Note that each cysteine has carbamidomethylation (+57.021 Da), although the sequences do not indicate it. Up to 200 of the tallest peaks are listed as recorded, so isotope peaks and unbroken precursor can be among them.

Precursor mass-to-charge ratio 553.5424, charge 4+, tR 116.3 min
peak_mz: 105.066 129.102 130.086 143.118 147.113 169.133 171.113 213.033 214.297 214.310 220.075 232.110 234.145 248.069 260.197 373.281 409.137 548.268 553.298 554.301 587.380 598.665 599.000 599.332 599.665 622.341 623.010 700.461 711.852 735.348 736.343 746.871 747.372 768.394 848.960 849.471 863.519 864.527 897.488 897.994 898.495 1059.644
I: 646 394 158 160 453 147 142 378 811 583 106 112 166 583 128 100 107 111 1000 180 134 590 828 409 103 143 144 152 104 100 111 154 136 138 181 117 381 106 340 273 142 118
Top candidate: SCVAPGGHEEKPVYLVDIIK [confident]
Molecular formula: C99H159N25O30S; Share of listed intensity explained: 54%; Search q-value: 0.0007; Source protein: Nitrogen fixation protein NifU (NAMH_0813, B9L9A8); Residues: 198-217
Matched peaks:
599.00: y16^3+ isotope
598.67: y16^3+
248.07: b2
147.11: y1
599.33: y16^3+ 2nd isotope
129.10: y1-H2O
863.52: y7
897.49: y16^2+
897.99: y16^2+ isotope
848.96: y15^2+
143.12: int. VA-CO
130.09: y1-NH3
700.46: y6
622.34: y17^3+
171.11: int. VA
898.50: y16^2+ 2nd isotope
587.38: y5
260.20: y2
1059.64: y9
220.08: a2
864.53: y7 isotope
599.67: y16^3+ 3rd isotope
373.28: y3

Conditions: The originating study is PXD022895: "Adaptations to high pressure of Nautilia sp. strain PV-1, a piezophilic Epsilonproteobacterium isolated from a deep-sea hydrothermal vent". This one is from Nautilia sp. PV-1. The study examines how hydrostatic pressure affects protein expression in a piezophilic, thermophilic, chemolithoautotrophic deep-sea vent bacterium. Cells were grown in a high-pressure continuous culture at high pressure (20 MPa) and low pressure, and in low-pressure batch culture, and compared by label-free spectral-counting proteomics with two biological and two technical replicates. Experimental condition: strain: PV-1; material: cells; genome: NZ_CP026530. The protease used was trypsin. Mass spectrometer used: Q Exactive HF.